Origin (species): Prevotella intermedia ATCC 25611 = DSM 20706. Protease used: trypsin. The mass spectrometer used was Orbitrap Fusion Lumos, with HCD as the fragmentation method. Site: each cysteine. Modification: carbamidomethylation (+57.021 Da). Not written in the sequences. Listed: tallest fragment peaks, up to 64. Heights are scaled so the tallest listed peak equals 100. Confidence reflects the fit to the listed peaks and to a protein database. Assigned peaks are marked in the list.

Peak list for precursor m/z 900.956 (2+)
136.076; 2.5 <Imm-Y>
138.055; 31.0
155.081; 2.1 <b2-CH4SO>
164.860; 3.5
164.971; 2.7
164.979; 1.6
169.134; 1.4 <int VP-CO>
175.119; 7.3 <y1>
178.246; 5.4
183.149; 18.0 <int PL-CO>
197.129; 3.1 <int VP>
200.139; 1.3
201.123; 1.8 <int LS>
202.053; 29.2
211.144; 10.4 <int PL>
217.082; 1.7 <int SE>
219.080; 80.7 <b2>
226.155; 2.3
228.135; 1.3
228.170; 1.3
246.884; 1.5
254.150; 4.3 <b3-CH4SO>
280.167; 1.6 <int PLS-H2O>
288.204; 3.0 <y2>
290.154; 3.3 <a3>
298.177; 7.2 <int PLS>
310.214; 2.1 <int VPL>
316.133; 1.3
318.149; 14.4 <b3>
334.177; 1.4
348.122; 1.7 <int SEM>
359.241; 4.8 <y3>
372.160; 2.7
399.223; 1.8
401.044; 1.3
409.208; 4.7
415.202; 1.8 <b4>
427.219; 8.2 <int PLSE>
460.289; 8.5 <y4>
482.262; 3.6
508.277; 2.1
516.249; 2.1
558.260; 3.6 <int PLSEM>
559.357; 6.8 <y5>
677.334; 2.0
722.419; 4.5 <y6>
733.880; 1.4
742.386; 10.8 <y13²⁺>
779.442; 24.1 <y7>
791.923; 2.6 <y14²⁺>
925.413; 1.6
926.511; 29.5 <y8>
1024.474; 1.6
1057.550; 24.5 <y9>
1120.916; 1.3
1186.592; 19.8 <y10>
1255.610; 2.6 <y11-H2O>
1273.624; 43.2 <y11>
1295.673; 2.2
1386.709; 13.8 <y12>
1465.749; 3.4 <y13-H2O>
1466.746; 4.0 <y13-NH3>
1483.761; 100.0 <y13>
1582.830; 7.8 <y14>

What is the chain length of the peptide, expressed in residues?
The peptide is 16 residues long.

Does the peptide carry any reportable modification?
Yes, as follows: oxidation on M2.

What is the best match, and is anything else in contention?
AM[Oxidation]VPLSEMFGYVTALR
Confidence: 99%

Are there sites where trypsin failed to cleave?
Zero.

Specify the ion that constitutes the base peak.
The m/z 1483.761 peak is y13, meaning the last 13 residues (PLSEMFGYVTALR), charge 1+.

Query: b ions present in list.
b2, b3 and b4.

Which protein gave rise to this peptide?
Elongation factor G (fusA, A0A0S3UJJ2), residues 651 to 666.